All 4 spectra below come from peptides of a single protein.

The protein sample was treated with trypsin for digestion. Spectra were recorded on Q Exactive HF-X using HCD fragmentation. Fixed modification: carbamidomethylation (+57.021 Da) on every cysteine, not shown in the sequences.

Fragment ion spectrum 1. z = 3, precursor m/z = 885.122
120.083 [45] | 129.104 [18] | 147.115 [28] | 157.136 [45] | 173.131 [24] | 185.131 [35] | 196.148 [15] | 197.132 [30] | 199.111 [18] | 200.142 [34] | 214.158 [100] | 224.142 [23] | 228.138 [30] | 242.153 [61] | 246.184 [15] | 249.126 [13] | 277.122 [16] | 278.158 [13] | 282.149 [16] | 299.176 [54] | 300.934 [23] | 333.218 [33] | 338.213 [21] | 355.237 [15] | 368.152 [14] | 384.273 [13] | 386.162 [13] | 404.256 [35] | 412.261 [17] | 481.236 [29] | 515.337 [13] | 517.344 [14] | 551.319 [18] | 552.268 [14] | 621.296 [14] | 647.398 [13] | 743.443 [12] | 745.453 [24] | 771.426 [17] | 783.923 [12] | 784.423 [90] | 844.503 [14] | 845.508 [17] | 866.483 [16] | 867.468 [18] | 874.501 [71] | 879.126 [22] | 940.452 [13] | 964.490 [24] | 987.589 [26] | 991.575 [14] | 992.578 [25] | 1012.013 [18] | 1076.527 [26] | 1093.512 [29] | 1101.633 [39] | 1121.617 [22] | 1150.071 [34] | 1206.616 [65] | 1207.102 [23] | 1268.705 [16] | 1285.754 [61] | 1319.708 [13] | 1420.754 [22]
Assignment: QIIFEDNEMLTILESDDKQLMK
Estimated probability: 0.99
Peaks accounted for: imm(F) 120.08; y1-H2O 129.10; y1 147.12; a2 214.16; b2-H2O 224.14; b2 242.15; y2 278.16; b3-NH3 338.21; b3 355.24; y5 647.40; p-H2O+++ 879.13; y8 964.49; y17++ 1012.01; y18++ 1076.53; y19++ 1150.07; y10 1206.62; y11 1319.71; y12 1420.75

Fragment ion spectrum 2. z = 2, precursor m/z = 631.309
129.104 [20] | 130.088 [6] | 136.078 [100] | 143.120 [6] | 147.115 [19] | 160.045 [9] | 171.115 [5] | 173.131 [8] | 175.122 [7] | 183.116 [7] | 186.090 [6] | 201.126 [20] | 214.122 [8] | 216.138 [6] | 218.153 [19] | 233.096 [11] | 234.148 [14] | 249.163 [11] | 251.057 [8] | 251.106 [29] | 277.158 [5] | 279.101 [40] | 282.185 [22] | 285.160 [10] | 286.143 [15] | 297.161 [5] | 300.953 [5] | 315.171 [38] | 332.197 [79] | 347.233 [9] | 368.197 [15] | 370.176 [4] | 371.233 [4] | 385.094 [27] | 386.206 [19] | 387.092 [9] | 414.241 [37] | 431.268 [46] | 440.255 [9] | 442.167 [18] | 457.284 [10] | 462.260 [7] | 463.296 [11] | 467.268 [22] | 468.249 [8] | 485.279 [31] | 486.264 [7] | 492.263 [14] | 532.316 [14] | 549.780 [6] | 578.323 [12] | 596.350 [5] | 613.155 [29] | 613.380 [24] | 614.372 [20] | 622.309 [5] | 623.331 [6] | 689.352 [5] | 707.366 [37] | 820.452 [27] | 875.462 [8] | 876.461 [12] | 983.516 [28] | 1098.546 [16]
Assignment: YDYLEDTSKK
Estimated probability: 0.95
Peaks accounted for: y1-H2O 129.10; y1-NH3 130.09; imm(Y) 136.08; y1 147.12; a2 251.11; b2 279.10; b3 442.17; y4 463.30; y8++ 492.26; y9++ 549.78; y5 578.32; p-H2O++ 622.31; y6-H2O 689.35; y6 707.37; y7 820.45; y8 983.52; y9 1098.55

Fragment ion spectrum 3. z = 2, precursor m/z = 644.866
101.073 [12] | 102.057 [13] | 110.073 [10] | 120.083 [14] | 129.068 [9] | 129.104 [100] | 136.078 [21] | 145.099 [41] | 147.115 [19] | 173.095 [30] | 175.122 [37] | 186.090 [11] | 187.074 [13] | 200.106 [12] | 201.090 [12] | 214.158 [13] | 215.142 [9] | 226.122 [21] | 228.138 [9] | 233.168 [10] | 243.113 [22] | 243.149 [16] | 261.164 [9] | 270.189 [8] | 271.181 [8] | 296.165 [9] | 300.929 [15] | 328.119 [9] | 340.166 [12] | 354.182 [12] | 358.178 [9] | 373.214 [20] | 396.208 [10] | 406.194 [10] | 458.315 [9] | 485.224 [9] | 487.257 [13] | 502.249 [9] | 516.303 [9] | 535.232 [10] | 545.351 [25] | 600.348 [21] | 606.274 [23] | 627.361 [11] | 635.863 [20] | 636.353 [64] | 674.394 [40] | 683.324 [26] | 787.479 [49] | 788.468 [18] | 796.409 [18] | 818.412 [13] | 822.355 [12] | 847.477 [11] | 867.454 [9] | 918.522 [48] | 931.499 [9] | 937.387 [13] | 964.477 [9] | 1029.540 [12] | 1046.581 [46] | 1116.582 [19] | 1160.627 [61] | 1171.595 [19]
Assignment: KNQMLESGLIR
Estimated probability: 0.99
Peaks accounted for: imm(Q) 101.07; imm(E) 102.06; y1 175.12; b2-NH3 226.12; b2 243.15; y2-NH3 271.18; b3-NH3 354.18; y4 458.32; b4-NH3 485.22; b4 502.25; y5 545.35; p-H2O++ 635.86; p-NH3++ 636.35; y6 674.39; y7 787.48; y8 918.52; y9 1046.58; y10 1160.63

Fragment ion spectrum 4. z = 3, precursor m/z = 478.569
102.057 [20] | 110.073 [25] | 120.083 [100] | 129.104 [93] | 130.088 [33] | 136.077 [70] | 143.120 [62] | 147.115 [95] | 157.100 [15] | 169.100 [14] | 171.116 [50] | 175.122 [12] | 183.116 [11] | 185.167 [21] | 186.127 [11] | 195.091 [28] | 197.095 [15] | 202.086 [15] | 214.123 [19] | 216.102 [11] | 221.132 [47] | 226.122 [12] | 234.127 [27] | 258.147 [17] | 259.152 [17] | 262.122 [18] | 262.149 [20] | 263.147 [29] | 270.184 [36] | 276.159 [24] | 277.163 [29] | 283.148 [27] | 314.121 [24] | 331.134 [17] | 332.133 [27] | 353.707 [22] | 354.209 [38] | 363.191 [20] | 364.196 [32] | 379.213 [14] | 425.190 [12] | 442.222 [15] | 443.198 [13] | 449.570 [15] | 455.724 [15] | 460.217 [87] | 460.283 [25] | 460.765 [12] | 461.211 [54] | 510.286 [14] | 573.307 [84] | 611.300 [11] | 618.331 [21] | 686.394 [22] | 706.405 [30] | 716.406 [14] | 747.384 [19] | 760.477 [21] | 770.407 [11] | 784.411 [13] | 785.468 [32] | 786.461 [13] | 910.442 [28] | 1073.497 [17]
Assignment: VNFYYENDNKK
Estimated probability: 0.99
Peaks accounted for: imm(E) 102.06; imm(F) 120.08; y1-H2O 129.10; y1-NH3 130.09; imm(Y) 136.08; y1 147.12; a2 186.13; b2-NH3 197.10; b2 214.12; int(NFY) 425.19; y7++ 455.72; y5 618.33; y7 910.44; y8 1073.50

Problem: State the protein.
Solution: Uncharacterized protein (CNY62_02905, A0A291BW23, Brochothrix thermosphacta).

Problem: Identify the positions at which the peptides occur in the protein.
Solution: VNFYYENDNKK (60-70), QIIFEDNEMLTILESDDKQLMK (197-218), KNQMLESGLIR (923-933), YDYLEDTSKK (934-943).

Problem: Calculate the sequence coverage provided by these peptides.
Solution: Coverage by residue: 54 of 1141 (5%).